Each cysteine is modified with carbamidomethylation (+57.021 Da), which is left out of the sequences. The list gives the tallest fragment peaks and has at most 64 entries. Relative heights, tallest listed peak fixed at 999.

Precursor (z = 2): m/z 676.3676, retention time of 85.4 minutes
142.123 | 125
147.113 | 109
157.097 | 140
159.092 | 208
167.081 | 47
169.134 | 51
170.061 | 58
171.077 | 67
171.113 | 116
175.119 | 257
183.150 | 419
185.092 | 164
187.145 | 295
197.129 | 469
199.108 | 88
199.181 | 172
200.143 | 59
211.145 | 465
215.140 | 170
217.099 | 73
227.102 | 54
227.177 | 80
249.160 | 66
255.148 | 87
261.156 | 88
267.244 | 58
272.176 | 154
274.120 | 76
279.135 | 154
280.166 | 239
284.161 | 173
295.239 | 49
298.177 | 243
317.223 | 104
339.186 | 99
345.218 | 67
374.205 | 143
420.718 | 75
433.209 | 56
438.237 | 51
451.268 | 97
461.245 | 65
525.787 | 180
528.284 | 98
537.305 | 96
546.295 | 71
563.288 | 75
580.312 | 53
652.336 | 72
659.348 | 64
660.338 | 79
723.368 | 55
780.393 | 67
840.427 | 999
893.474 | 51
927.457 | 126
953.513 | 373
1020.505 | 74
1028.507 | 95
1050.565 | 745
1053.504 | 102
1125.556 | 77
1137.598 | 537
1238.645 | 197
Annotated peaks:
  175.12 y(1)+ +R
  451.27 y(3)+ +IY
  580.31 y(4)+ +E
  339.19 y(5)++ +P
  840.43 y(6)+ +Y
  420.72 y(6)++
  953.51 y(7)+ +L
  1050.57 y(8)+ +P
  525.79 y(8)++
  1137.60 y(9)+ +S
  1238.65 y(10)+ +T
  215.14 b(2)+ +IT
  563.29 y(4)-NH3+
  659.35 y(5)-H2O+
  660.34 y(5)-NH3+
  197.13 b(2)-H2O+
  284.16 b(3)-H2O+
  187.15 a(2)+
  157.10 int. SP-CO
  167.08 int. SP-H2O
  183.15 int. PL-CO
  185.09 int. SP
  199.11 int. PE-CO
  211.15 int. PL
  227.10 int. PE
  280.17 int. SPL-H2O
  298.18 int. SPL
  461.25 int. SPLY
Best candidate: ITSPLYPEIYR
Conf.: 0.99
Competing matches: none found
Theoretical neutral mass: 1350.7184 Da
Explained intensity: 68%
Bond coverage: 9 of 10
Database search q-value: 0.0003
Species: Bombyx mori
Measured neutral mass: 1350.721 Da

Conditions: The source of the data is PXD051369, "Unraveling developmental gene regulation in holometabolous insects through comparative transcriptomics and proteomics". Organism of origin: Bombyx mori. The sample: material: whole animal; time: pupa, day 3 post-pupation; stage: pupa. The enzyme used for digestion was trypsin. Which instrument and fragmentation? Orbitrap Exploris 480 and HCD.